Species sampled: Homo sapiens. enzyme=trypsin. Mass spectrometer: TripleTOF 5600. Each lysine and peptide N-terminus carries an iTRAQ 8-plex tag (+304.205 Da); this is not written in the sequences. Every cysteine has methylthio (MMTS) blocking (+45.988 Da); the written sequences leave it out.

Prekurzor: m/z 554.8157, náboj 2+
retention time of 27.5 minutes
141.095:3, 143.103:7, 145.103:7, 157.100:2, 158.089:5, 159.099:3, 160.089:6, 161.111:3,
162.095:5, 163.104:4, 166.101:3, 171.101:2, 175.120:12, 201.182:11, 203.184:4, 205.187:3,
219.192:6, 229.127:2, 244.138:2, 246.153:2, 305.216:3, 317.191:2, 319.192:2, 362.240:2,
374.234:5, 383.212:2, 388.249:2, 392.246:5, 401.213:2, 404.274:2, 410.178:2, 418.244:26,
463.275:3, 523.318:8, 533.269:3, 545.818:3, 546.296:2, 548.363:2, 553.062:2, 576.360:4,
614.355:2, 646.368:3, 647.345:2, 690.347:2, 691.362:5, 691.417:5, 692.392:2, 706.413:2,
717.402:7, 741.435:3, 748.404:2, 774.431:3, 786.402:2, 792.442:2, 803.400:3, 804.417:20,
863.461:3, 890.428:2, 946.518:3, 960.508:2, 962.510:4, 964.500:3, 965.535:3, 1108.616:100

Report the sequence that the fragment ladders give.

The precursor at m/z 554.8157, charge 2+, has a neutral mass of 1107.617 Da.

We read the y series from the C-terminus, starting from water plus a proton (19.018):
y1 175.120: +156.102 = R
y2 246.153: +71.033 = A
y3 317.191: +71.038 = A
y4 418.244: +101.053 = T
y5 533.269: +115.025 = D
y7 717.402: +184.133 = a gap (could be A + L/I, in either order)
From the last y ion to the intact peptide (MH+): 391.22 = S with the terminal +304.21

b series, read from the N-terminus, starting from a proton (1.007):
b1 392.246: +391.239 = S with the terminal +304.21
b2 463.275: +71.029 = A
b3 576.360: +113.085 = L/I
b5 792.442: +216.082 = a gap (could be D + T, or E + S, in either order)
b6 863.461: +71.019 = A
Mass difference, last b ion to MH+ minus H2O: 227.15 = a gap (could be A + R, in either order)

Peptide match SALDTAAR; calc. mass 1107.619 Da. The masses do not tell L from I, so that choice is not read from the ladders.

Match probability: 0.99
Peak assignments: 158.089 y1-NH3, 175.120 y1, 229.127 y2-NH3, 246.153 y2, 305.216 cleaved tag, 317.191 y3, 392.246 b1, 401.213 y4-NH3, 418.244 y4, 463.275 b2, 533.269 y5, 545.818 parent-H2O(2+), 546.296 parent-NH3(2+), 548.363 a3, 576.360 b3, 717.402 y7, 774.431 b5-H2O, 792.442 b5, 863.461 b6